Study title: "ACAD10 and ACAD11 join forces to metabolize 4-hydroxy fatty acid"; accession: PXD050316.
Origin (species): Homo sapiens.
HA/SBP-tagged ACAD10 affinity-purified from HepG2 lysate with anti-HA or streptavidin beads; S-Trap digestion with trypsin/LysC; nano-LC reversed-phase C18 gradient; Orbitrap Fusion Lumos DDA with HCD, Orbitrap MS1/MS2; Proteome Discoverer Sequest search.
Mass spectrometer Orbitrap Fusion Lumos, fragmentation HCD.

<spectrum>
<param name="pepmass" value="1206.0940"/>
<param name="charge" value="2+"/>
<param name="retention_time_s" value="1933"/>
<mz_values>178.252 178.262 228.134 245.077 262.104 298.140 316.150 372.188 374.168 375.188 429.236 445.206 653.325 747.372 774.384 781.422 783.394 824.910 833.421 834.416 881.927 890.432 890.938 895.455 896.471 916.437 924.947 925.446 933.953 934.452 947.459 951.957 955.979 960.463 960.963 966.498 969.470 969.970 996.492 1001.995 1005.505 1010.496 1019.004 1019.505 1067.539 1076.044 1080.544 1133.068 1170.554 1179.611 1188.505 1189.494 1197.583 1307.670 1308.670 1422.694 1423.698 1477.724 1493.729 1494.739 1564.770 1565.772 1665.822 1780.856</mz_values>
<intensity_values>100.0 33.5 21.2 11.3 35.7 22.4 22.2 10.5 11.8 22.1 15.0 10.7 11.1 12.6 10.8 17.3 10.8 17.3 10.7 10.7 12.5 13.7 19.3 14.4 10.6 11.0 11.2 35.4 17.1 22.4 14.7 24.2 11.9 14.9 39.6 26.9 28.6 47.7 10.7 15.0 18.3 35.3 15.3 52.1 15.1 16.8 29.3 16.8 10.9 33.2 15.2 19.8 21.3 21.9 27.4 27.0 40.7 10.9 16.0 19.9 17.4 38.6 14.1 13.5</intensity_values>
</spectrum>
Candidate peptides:
- DSLLSHKNANVQDAATNSAVLNE - confident
Modifications: none; Formula: C99H163N31O39; Precursor error: +0.4 ppm; Explained intensity: 63%; Backbone bonds with an ion: 18 of 22; Protein's organism: Homo sapiens; Observed mass: 2410.173 Da; Stretches of unproven order: D1-L3, S5-H6, N22-E23
Fragment annotation:
228.134 → internal VQ
245.077 → y2-NH3
262.104 → y2
298.140 → b3-H2O
316.150 → b3
372.188 → internal NSAV
374.168 → internal ATNS
375.188 → y3
429.236 → b4
653.325 → b6
747.372 → b14^2
774.384 → b15-NH3^2
781.422 → b7
833.421 → b16^2
881.927 → b17-NH3^2
890.432 → b17^2
890.938 → b17^2 13C
895.455 → b8
924.947 → b18-H2O^2
925.446 → b18-NH3^2
933.953 → b18^2
934.452 → b18^2 13C
960.463 → b19-H2O^2
960.963 → b19-NH3^2
966.498 → b9
969.470 → b19^2
969.970 → b19^2 13C
1010.496 → b20-NH3^2
1019.004 → b20^2
1080.544 → b10
1179.611 → b11
1197.583 → precursor-NH3^2
1307.670 → b12
1308.670 → b12 13C
1422.694 → b13
1423.698 → b13 13C
1493.729 → b14
1494.739 → b14 13C
1564.770 → b15
1665.822 → b16